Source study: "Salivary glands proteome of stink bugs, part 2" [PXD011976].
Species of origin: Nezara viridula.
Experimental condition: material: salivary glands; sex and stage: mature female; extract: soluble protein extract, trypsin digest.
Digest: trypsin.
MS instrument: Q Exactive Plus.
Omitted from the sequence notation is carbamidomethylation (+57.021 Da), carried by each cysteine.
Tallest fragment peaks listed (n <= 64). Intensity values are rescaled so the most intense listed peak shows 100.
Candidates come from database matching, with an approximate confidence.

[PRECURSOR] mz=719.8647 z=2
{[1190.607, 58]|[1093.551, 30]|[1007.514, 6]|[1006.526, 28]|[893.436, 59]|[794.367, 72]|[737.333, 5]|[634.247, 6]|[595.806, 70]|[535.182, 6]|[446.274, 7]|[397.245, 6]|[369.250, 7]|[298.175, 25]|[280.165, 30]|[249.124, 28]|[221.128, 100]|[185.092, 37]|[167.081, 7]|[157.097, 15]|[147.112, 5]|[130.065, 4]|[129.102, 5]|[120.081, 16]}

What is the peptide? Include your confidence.
TFPSIVGCMWLK
Match confidence: 99%
Other candidates: none

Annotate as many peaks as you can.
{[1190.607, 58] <y10>|[1093.551, 30] <y9>|[1007.514, 6] <unassigned>|[1006.526, 28] <y8>|[893.436, 59] <y7>|[794.367, 72] <y6>|[737.333, 5] <unassigned>|[634.247, 6] <unassigned>|[595.806, 70] <y10^2>|[535.182, 6] <int(GCMW)>|[446.274, 7] <y3>|[397.245, 6] <int(PSIV)>|[369.250, 7] <unassigned>|[298.175, 25] <int(PSI)>|[280.165, 30] <int(PSI-18)>|[249.124, 28] <b2>|[221.128, 100] <a2>|[185.092, 37] <int(PS)>|[167.081, 7] <int(PS-18)>|[157.097, 15] <int(VG)>|[147.112, 5] <y1>|[130.065, 4] <unassigned>|[129.102, 5] <y1-18>|[120.081, 16] <Imm-F>}

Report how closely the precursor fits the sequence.
Calculated m/z: 719.8647; error: 0.0 ppm.

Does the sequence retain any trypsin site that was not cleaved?
There are none.